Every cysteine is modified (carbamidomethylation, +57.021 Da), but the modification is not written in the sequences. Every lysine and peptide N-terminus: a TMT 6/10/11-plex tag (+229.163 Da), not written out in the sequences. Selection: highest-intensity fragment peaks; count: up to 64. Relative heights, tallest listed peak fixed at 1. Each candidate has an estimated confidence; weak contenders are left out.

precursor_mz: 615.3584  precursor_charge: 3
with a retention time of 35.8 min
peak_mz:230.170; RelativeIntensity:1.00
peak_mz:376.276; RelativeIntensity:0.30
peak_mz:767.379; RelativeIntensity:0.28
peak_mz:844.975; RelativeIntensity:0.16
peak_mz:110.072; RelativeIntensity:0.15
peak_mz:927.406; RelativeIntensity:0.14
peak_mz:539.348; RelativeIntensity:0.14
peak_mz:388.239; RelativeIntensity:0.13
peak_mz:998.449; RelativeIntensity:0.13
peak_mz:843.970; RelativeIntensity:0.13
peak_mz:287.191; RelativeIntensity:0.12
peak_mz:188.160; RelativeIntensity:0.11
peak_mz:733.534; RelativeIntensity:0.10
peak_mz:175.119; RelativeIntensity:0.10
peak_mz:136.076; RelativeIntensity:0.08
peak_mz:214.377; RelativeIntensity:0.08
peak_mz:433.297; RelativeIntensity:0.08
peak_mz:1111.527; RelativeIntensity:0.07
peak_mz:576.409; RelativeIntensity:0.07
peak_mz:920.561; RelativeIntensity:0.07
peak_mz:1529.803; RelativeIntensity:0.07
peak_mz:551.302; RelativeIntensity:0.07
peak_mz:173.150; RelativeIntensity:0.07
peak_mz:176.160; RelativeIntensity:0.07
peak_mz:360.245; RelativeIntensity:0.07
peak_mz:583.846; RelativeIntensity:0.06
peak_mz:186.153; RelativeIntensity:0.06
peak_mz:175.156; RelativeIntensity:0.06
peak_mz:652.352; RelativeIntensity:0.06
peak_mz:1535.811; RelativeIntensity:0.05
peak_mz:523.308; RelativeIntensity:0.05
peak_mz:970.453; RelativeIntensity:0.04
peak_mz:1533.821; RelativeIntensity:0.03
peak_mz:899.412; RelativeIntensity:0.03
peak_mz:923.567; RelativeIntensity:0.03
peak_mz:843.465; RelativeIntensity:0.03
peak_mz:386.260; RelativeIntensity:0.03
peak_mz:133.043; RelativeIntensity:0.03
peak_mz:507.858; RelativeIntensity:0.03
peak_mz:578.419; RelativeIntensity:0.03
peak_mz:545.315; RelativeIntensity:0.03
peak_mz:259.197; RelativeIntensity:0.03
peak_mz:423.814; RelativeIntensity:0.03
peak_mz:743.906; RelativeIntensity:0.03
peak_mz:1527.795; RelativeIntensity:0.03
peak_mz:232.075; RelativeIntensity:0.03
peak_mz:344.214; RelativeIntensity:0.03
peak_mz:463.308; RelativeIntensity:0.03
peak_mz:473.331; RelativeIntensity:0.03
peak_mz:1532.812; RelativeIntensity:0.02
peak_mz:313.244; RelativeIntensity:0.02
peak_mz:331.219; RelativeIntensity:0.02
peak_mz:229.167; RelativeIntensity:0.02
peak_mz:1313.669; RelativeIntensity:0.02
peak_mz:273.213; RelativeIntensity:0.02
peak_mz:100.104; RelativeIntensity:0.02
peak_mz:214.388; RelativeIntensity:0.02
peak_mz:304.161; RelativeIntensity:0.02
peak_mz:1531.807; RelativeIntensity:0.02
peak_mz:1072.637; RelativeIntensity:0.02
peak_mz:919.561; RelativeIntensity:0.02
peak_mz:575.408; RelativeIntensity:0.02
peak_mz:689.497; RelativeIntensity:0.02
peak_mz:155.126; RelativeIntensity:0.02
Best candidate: GTYTDCAIKK
Confidence: 0.99
Lower-ranked matches: -
Modifications: only the fixed ones
Monoisotopic mass: 1843.0482 Da
Mass error: +2.8 ppm
Explained intensity: 58%
Measured neutral mass: 1843.053 Da
Order taken from the database: none
Marked peaks:
y1+: 376.28
y2+: 733.53
y3++: 423.81
y5++: 539.35
b1+: 287.19
b2+: 388.24
b3+: 551.30
b4+: 652.35
b5+: 767.38
b6+: 927.41
b7+: 998.45
b8+: 1111.53
a1+: 259.20
a2+: 360.25
a3+: 523.31
a6+: 899.41
a7+: 970.45
Imm-C(cam): 133.04
Imm-Y: 136.08
intact tag: 230.17

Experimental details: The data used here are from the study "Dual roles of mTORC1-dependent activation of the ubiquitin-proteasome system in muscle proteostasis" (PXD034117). Taxon: Mus musculus. Sample details: material: skeletal muscle. Enzyme: trypsin. The peptides were measured on Q Exactive HF.